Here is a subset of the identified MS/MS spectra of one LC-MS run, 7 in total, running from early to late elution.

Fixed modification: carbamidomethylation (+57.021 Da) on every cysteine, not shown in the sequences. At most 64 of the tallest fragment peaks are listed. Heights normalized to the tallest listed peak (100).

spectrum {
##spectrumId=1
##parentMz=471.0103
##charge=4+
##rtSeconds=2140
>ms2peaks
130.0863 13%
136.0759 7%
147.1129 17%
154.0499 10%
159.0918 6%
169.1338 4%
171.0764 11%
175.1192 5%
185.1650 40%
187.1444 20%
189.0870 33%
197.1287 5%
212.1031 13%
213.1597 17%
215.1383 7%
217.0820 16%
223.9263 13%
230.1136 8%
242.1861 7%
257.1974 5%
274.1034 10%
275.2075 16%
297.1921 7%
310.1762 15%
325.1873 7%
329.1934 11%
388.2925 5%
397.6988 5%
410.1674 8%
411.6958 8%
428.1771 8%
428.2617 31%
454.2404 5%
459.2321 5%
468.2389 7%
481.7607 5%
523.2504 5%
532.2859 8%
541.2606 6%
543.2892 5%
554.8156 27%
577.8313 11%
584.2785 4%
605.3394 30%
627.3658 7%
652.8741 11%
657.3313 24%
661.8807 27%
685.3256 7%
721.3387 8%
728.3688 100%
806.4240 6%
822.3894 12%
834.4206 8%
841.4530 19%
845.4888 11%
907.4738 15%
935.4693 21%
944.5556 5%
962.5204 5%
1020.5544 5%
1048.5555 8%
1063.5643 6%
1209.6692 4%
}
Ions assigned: 147.1129 = y1 +K, 275.2075 = y2 +K, 388.2925 = y3 +L, 554.8156 = y10(2+), 1209.6692 = y11 +T, 605.3394 = y11(2+), 661.8807 = y12(2+) +L, 217.0820 = b2 +SE, 274.1034 = b3 +G, 130.0863 = y1-NH3, 257.1974 = y2-H2O, 652.8741 = y12-H2O(2+), 428.1771 = b5-H2O, 541.2606 = b6-H2O, 189.0870 = a2, 212.1031 = internal GAT-H2O, 230.1136 = internal GAT
Likeliest peptide: SEGATILTGGSRPEHLKK - high
Chemical formula: C80H137N25O27 | Bonds covered: 8 of 17 | Residues whose order the peaks leave open: S1-E2, A4-I6, G9-H15
Likely interfering peptide: VLANDVGPR, 2+, precursor 470.76. Ions: 175.1192 = y1, 213.1597 = b2, 329.1934 = y3, 428.2617 = y4, 543.2892 = y5, 657.3313 = y6, 728.3688 = y7, 841.4530 = y8

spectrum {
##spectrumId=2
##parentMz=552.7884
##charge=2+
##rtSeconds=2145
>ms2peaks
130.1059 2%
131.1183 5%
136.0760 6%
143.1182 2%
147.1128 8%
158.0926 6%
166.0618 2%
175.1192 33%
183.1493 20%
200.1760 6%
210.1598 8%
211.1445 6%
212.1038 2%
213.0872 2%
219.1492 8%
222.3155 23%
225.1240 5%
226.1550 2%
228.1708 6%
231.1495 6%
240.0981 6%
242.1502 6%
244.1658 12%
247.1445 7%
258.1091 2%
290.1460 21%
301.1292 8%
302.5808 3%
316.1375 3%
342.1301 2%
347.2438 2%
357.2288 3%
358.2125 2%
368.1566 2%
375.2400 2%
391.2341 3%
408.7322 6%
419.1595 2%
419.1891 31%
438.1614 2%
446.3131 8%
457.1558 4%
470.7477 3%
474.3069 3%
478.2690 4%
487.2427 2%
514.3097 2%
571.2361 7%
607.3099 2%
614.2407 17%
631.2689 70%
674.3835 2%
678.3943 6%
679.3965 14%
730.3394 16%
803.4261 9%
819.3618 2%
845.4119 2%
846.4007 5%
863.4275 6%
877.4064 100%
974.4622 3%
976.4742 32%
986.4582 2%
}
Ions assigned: 175.1192 = y1 +R, 290.1460 = y2 +D, 419.1891 = y3 +E, 631.2689 = y5 +PD, 316.1375 = y5(2+), 730.3394 = y6 +V, 877.4064 = y7 +F, 976.4742 = y8 +V, 228.1708 = b2 +KV, 375.2400 = b3 +F, 474.3069 = b4 +V, 158.0926 = y1-NH3, 614.2407 = y5-NH3, 210.1598 = b2-H2O, 211.1445 = b2-NH3, 357.2288 = b3-H2O, 358.2125 = b3-NH3, 200.1760 = a2, 347.2438 = a3, 446.3131 = a4, 213.0872 = internal PD, 219.1492 = internal VF-CO, 247.1445 = internal VF, 342.1301 = internal PDE, 457.1558 = internal PDED
Likeliest peptide: KVFVPDEDR - very high
Chemical formula: C49H77N13O16 | Bonds covered: 7 of 8 | Residues whose order the peaks leave open: P5-D6

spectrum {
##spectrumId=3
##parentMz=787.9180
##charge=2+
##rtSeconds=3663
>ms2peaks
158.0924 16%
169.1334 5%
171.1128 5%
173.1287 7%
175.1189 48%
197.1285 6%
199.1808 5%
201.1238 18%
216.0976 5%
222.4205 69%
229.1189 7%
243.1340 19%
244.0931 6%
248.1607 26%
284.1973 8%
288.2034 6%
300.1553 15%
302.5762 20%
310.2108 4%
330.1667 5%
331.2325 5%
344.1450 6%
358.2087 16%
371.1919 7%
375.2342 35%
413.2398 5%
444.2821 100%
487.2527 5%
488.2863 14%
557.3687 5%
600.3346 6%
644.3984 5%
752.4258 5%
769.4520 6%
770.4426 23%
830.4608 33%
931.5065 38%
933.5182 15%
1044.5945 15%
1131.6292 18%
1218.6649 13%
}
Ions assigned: 248.1607 = y2 +TK, 444.2821 = y4 +PV, 557.3687 = y5 +L, 644.3984 = y6 +S, 830.4608 = y8 +GE, 931.5065 = y9 +T, 1044.5945 = y10 +L, 1131.6292 = y11 +S, 1218.6649 = y12 +S, 229.1189 = b2 +ID, 201.1238 = a2, 169.1334 = internal PV-CO, 197.1285 = internal PV, 216.0976 = internal QS, 244.0931 = internal DQ, 310.2108 = internal LPV, 330.1667 = internal ESL
Likeliest peptide: IDQSSLTGESLPVTK - very high
Chemical formula: C67H115N17O26 | Bonds covered: 10 of 14 | Residues whose order the peaks leave open: I1-D2, G8-E9, P12-V13, T14-K15

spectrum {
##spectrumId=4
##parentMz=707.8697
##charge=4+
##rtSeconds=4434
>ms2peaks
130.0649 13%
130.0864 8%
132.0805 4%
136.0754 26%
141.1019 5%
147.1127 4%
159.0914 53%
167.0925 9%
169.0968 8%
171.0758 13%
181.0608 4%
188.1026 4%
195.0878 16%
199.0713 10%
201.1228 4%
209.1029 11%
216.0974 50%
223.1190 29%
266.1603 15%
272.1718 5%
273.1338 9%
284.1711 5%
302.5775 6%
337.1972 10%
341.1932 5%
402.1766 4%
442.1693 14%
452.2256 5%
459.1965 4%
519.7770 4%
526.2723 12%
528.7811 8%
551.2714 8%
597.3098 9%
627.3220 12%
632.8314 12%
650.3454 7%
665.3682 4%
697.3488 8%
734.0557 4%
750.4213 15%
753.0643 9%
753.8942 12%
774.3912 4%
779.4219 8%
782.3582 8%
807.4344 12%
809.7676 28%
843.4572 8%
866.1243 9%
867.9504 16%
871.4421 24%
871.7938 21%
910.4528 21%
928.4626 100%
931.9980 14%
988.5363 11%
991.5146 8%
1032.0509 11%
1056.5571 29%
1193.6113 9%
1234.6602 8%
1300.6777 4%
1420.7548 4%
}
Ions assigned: 147.1127 = y1 +K, 284.1711 = y2 +H, 341.1932 = y3 +G, 526.2723 = y5 +GQ, 627.3220 = y6 +T, 774.3912 = y7 +F, 871.4421 = y8 +P, 928.4626 = y9 +G, 1056.5571 = y10 +K, 528.7811 = y10(2+), 1193.6113 = y11 +H, 597.3098 = y11(2+), 632.8314 = y12(2+) +A, 697.3488 = y13(2+) +E, 753.8942 = y14(2+) +L, 867.9504 = y16(2+) +DI, 931.9980 = y17(2+) +K, 988.5363 = y18(2+) +I, 1032.0509 = y19(2+) +S, 734.0557 = y20(3+) +H, 753.0643 = y21(3+) +G, 809.7676 = y23(3+) +GI, 871.7938 = y24(3+) +W, 216.0974 = b2 +TN, 402.1766 = b3 +W, 459.1965 = b4 +G, 130.0864 = y1-NH3, 266.1603 = y2-H2O, 452.2256 = y4-NH3, 910.4528 = y9-H2O, 519.7770 = y10-H2O(2+), 199.0713 = b2-NH3, 442.1693 = b4-NH3, 188.1026 = a2, 167.0925 = internal GH-CO, 195.0878 = internal GH, 201.1228 = internal SI, 209.1029 = internal AH, 337.1972 = internal AHK, 159.0914 = W immonium
Likeliest peptide: TNWGIGHSIKDILEAHKGPFTGQGHK - very high
Chemical formula: C127H194N38O36 | Bonds covered: 22 of 25 | Residues whose order the peaks leave open: T1-N2, D11-I12, G22-Q23

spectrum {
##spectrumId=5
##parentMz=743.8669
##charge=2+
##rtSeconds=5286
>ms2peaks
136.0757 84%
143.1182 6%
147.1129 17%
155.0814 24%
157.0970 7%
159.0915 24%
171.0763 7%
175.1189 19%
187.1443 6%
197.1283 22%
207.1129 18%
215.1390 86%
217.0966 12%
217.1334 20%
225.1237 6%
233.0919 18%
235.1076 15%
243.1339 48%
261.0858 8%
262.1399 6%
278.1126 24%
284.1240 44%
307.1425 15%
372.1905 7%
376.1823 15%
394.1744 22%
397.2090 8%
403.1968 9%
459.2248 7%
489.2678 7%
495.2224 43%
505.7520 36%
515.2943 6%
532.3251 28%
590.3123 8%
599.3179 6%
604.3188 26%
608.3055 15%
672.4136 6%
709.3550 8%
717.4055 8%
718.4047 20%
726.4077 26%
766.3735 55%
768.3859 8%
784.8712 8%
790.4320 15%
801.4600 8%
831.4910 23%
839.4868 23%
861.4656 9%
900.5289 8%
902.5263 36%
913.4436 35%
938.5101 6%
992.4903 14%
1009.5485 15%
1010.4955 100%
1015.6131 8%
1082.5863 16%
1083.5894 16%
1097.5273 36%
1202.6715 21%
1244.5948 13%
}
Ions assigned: 147.1129 = y1 +K, 307.1425 = y2 +C, 394.1744 = y3 +S, 495.2224 = y4 +T, 608.3055 = y5 +I, 709.3550 = y6 +T, 766.3735 = y7 +G, 913.4436 = y8 +F, 1010.4955 = y9 +P, 505.7520 = y9(2+), 1097.5273 = y10 +S, 1244.5948 = y11 +F, 243.1339 = b2 +EL, 225.1237 = b2-H2O, 372.1905 = b3-H2O, 459.2248 = b4-H2O, 215.1390 = a2, 207.1129 = internal FS-CO, 217.0966 = internal FS-H2O, 235.1076 = internal FS, 403.1968 = internal PFGT
Likeliest peptide: ELFSPFGTITSCK - very high
Chemical formula: C67H103N15O21S | Bonds covered: 11 of 12 | Residues whose order the peaks leave open: E1-L2

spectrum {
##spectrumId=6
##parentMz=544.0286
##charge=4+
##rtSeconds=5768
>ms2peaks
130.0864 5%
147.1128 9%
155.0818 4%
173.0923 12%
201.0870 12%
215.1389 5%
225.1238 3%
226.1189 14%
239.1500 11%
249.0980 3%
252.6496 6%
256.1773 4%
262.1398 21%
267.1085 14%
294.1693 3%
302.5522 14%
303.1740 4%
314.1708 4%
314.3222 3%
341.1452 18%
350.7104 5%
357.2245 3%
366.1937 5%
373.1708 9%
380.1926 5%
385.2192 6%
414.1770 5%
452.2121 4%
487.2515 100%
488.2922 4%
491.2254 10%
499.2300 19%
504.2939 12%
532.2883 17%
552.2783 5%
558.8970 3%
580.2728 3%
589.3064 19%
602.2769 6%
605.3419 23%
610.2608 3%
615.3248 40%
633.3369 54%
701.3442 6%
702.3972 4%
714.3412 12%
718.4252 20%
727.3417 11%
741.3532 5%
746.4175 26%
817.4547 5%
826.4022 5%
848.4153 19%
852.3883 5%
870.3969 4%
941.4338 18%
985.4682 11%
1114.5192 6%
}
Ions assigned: 147.1128 = y1 +K, 262.1398 = y2 +D, 487.2515 = y4 +PQ, 602.2769 = y5 +D, 701.3442 = y6 +V, 848.4153 = y7 +F, 985.4682 = y8 +H, 1114.5192 = y9 +E, 714.3412 = y12(2+) +AEI, 256.1773 = b2 +VR, 385.2192 = b3 +E, 532.2883 = b4 +F, 633.3369 = b5 +T, 746.4175 = b6 +L, 817.4547 = b7 +A, 130.0864 = y1-NH3, 373.1708 = y3-NH3, 239.1500 = b2-NH3, 615.3248 = b5-H2O, 357.2245 = a3, 504.2939 = a4, 605.3419 = a5, 718.4252 = a6, 173.0923 = internal AE-CO, 201.0870 = internal AE, 215.1389 = internal TL, 226.1189 = internal PQ, 249.0980 = internal EH-H2O, 267.1085 = internal EH, 314.1708 = internal LAE, 341.1452 = internal DPQ, 380.1926 = internal IEH, 414.1770 = internal EHF, 499.2300 = internal HFVD
Likeliest peptide: VREFTLAEIEHFVDPQDK - very high
Chemical formula: C98H149N25O31 | Bonds covered: 14 of 17 | Residues whose order the peaks leave open: V1-R2, E8-I9, P15-Q16

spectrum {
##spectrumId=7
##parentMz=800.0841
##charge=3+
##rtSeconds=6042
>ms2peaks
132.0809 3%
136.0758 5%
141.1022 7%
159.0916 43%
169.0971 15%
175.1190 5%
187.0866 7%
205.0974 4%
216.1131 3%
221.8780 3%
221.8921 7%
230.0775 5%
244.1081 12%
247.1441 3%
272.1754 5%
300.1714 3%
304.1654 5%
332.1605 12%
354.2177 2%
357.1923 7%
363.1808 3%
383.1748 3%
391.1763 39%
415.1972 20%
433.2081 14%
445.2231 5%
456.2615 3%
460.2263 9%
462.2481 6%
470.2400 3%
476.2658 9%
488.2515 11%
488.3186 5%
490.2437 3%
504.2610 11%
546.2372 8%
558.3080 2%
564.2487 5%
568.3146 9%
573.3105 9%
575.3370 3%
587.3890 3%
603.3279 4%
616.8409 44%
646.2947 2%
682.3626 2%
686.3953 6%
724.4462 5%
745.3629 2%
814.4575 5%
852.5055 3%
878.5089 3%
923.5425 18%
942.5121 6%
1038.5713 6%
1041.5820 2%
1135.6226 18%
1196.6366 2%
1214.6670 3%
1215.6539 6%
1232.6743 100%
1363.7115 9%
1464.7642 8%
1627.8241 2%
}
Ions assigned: 175.1190 = y1 +R, 488.3186 = y4 +TVL, 587.3890 = y5 +V, 724.4462 = y6 +H, 852.5055 = y7 +Q, 923.5425 = y8 +A, 1038.5713 = y9 +D, 1135.6226 = y10 +P, 568.3146 = y10(2+), 1232.6743 = y11 +P, 616.8409 = y11(2+), 1363.7115 = y12 +M, 682.3626 = y12(2+), 1464.7642 = y13 +T, 1627.8241 = y14 +Y, 205.0974 = b2 +FG, 391.1763 = b3 +W, 504.2610 = b4 +I, 603.3279 = b5 +V, 354.2177 = y6-NH3(2+), 1214.6670 = y11-H2O, 1215.6539 = y11-NH3, 187.0866 = b2-H2O, 363.1808 = a3, 476.2658 = a4, 575.3370 = a5, 141.1022 = internal PA-CO, 169.0971 = internal PA, 216.1131 = internal GW-CO, 244.1081 = internal GW, 272.1754 = internal WI-CO, 300.1714 = internal WI, 332.1605 = internal PAY, 357.1923 = internal GWI, 433.2081 = internal PAYT, 456.2615 = internal GWIV, 564.2487 = internal PAYTM, 646.2947 = internal PPDAQH, 136.0758 = Y immonium, 159.0916 = W immonium
Likeliest peptide: FGWIVPAYTMPPDAQHVTVLR - very high
Chemical formula: C113H168N28O28S | Bonds covered: 16 of 20 | Residues whose order the peaks leave open: F1-G2, P6-A7, T18-L20
Likely interfering peptide: DNVGQQINVTCEVQQLLGNNR, 3+, precursor 800.40. Ions: 230.0775 = b2, 460.2263 = y4, 573.3105 = y5, 686.3953 = y6, 814.4575 = y7, 942.5121 = y8, 1041.5820 = y9

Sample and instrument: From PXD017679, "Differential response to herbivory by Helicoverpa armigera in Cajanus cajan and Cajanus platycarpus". Material from Cajanus cajan was analysed. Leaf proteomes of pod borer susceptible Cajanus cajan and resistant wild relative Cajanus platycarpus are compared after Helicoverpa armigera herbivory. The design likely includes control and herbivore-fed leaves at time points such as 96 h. Experimental condition: material: leaf. enzyme=trypsin. The mass spectrometer used for acquisition was Q Exactive HF.